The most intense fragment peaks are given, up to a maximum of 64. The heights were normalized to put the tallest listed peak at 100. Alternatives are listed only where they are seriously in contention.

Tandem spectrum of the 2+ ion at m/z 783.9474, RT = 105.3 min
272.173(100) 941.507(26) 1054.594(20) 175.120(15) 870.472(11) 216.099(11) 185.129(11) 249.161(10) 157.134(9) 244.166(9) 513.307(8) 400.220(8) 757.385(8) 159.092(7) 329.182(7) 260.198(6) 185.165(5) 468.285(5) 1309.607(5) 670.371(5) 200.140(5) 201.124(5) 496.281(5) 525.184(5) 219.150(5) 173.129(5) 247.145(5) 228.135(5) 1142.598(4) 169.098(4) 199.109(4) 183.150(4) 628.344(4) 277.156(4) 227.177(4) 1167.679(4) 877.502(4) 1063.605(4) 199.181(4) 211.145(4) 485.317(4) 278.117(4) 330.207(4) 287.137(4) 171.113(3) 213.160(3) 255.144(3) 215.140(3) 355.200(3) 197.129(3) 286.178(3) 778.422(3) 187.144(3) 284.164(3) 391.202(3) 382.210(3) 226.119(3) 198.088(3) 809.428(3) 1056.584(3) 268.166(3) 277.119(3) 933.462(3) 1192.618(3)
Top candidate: LATNLLALEQLDPR [high, 99%]
PTMs: none
Chemical formula: C69H119N19O22
Calculated mass: 1565.8777 Da
Mass error: +1.6 ppm
Share of listed intensity explained: 63%
Assignments: y1 = 175.120, y2 = 272.173, y5 = 628.344, y6 = 757.385, y7 = 870.472, y8 = 941.507, y9 = 1054.594, y10 = 1167.679, b2 = 185.129, b3 = 286.178, b4 = 400.220, b5 = 513.307, y2-NH3 = 255.144, b3-H2O = 268.166, b4-H2O = 382.210, b5-NH3 = 496.281, a2 = 157.134, int TN-H2O = 198.088, int LL-CO = 199.181, int NL-CO = 200.140, int TN = 216.099, int LL = 227.177, int NL = 228.135, int ATN = 287.137, int TNL = 329.182

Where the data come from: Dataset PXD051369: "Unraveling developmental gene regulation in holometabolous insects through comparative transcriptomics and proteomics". The analysed material came from Bombyx mori. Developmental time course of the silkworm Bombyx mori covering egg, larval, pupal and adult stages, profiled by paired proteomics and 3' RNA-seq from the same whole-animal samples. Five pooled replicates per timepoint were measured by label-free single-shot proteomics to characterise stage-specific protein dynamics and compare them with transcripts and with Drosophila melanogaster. The proteins underwent trypsin digestion. The measurements used Orbitrap Exploris 480 as the mass spectrometer and HCD for fragmentation.